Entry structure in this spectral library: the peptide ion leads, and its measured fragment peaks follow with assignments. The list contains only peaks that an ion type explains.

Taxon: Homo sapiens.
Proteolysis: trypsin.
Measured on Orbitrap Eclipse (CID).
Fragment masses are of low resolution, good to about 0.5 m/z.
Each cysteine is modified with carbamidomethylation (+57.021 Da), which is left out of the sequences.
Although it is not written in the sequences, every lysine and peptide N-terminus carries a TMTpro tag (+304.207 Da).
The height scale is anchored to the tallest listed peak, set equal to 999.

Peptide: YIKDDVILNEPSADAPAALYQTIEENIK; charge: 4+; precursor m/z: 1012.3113
451.34 : 741 = y1
452.30 : 125 = y1 M+1
564.45 : 238 = y2
678.46 : 289 = y3
728.67 : 404 = b7^2
807.63 : 298 = y4
906.77 : 966 = b10^2
936.54 : 405 = y5
937.61 : 188 = y5 M+1
1049.64 : 133 = y6
1127.39 : 999 = b15^2
1303.44 : 494 = b19^2
ID confidence: almost certain